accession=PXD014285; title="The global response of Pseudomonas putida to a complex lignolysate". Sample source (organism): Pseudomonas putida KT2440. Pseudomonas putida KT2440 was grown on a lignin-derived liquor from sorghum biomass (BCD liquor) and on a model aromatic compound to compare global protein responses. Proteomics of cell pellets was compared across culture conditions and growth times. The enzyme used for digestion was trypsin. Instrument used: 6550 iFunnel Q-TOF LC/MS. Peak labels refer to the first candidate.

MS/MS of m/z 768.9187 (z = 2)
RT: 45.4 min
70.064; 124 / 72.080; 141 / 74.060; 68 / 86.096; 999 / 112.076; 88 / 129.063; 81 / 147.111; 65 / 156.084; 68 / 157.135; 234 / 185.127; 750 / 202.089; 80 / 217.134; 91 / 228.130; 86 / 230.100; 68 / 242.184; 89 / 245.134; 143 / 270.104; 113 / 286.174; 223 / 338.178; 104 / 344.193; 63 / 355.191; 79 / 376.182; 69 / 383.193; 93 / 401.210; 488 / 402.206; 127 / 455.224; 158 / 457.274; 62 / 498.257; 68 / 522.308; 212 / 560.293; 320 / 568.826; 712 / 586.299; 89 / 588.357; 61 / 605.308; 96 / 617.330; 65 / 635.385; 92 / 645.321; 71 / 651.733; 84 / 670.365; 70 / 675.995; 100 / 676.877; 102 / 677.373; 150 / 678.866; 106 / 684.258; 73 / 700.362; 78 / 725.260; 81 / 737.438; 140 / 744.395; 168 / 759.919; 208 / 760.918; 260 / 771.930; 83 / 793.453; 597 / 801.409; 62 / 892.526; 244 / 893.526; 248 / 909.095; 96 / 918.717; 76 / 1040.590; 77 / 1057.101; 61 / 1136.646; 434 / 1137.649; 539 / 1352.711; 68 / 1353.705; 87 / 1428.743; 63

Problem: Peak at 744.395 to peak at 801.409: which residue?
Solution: The gap is 57.014, which matches glycine (G), residue mass 57.021.

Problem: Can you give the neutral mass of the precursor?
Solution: 1535.823 Da, which is the difference m/z − 1.00728 multiplied by 2.

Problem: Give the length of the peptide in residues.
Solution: The peptide has 14 residues.

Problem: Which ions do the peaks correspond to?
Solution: 70.06 is Imm-P; 72.08 is Imm-V; 74.06 is Imm-T; 86.10 is Imm-L/I; 157.14 is a2; 185.13 is b2; 286.17 is b3; 383.19 is b4-H2O; 401.21 is b4; 498.26 is b5; 522.31 is y4; 568.83 is y10²⁺; 617.33 is y11-H2O²⁺; 635.39 is y5; 645.32 is b6; 676.88 is y12²⁺; 677.37 is y12²⁺+i; 744.40 is b7; 759.92 is p-H2O²⁺; 793.45 is y7; 801.41 is b8; 892.53 is y8; 893.53 is y8+i; 1136.65 is y10; 1137.65 is y10+i; 1352.71 is y12; 1353.71 is y12+i

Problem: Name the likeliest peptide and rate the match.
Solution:
#1 IATDPFVGTLTFVR	99%